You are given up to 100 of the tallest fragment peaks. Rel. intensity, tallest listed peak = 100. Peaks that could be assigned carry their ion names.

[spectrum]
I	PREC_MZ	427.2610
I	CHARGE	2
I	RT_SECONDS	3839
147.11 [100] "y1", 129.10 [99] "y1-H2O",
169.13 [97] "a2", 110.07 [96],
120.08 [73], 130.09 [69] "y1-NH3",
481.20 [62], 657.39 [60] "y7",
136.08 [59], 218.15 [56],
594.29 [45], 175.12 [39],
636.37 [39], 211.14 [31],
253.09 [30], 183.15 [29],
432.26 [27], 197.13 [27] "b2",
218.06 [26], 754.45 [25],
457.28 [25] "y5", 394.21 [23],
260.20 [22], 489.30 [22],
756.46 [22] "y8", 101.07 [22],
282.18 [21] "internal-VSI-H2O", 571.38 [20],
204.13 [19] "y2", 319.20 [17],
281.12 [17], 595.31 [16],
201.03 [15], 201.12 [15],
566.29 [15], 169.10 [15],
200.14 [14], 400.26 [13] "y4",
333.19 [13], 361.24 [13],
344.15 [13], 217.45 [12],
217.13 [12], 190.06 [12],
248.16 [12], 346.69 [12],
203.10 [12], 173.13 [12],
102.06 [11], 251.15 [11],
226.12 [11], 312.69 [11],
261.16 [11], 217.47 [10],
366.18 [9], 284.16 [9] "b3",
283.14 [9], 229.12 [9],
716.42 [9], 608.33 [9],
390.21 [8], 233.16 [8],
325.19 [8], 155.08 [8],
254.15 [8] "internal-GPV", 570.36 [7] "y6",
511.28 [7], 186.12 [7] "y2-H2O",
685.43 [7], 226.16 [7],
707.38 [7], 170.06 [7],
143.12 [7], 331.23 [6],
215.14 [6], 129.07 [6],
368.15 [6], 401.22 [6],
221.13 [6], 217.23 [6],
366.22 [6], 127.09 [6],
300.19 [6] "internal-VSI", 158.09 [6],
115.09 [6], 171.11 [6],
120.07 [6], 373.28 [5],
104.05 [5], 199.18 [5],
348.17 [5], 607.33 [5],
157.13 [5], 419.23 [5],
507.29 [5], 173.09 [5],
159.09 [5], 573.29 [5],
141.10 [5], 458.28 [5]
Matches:
- PVSIGPVGK (prob. 99%)
Modified residues: none | Elemental formula: C39H68N10O11 | Calculated monoisotopic mass: 852.5069 Da | Share of listed intensity explained: 31% | Bond coverage: 7 of 8 | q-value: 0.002 | From protein: Breast carcinoma-amplified sequence 1 (BCAS1, O75363) | Protein's organism: Homo sapiens | Specificity: one end was not made by the enzyme | Order not shown by the fragments: P6-V7

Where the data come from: The biological material was derived from Homo sapiens. Conditions of this sample: material: brain tissue; clinical group: control. Digestion was done with trypsin. The fragmentation method was HCD, and the measurements were made on Q Exactive HF.